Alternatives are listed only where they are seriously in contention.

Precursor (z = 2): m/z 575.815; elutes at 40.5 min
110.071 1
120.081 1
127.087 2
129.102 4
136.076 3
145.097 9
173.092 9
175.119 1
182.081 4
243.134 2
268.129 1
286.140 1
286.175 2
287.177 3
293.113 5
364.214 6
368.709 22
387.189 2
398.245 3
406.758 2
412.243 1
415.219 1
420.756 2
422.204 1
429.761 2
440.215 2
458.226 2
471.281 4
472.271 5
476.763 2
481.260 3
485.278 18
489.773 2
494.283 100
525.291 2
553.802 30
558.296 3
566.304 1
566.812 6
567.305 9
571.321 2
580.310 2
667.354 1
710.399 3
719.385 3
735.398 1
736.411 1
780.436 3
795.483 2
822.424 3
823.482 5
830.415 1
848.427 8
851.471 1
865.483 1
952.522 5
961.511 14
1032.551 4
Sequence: TALERRIEY [firm, 99%]
Chemical formula: C50H83N15O16
Matched intensity: 46%
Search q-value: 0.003
Source protein: Protein BRICK1 (BRK1, Q8WUW1)
Protein's organism: Homo sapiens
Precursor neutral mass: 1149.615 Da
Order not shown by the fragments: none
Ion assignments:
110.071 1 none
120.081 1 none
127.087 2 none
129.102 4 none
136.076 3 Imm-Y
145.097 9 a2
173.092 9 b2
175.119 1 none
182.081 4 y1
243.134 2 internal LE
268.129 1 none
286.140 1 none
286.175 2 b3
287.177 3 none
293.113 5 y2-H2O
364.214 6 b6^2+
368.709 22 y5^2+
387.189 2 none
398.245 3 none
406.758 2 none
412.243 1 b7-NH3^2+
415.219 1 b4
420.756 2 b7^2+
422.204 1 none
429.761 2 none
440.215 2 none
458.226 2 none
471.281 4 none
472.271 5 none
476.763 2 b8-NH3^2+
481.260 3 y7-NH3^2+
485.278 18 b8^2+
489.773 2 y7^2+
494.283 100 none
525.291 2 y8^2+
553.802 30 none
558.296 3 none
566.304 1 none
566.812 6 precursor-H2O^2+
567.305 9 precursor-NH3^2+
571.321 2 b5
580.310 2 y4
667.354 1 none
710.399 3 b6-NH3
719.385 3 y5-NH3
735.398 1 none
736.411 1 y5
780.436 3 none
795.483 2 none
822.424 3 none
823.482 5 b7-NH3
830.415 1 none
848.427 8 y6-NH3
851.471 1 none
865.483 1 none
952.522 5 b8-NH3
961.511 14 y7-NH3
1032.551 4 y8-NH3

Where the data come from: The material is from Homo sapiens. The sample: extract: HLA-I bound peptides (immunoprecipitation). The peptides were not produced by a protease digestion step. Note that the data were acquired on Orbitrap Fusion Lumos with HCD fragmentation.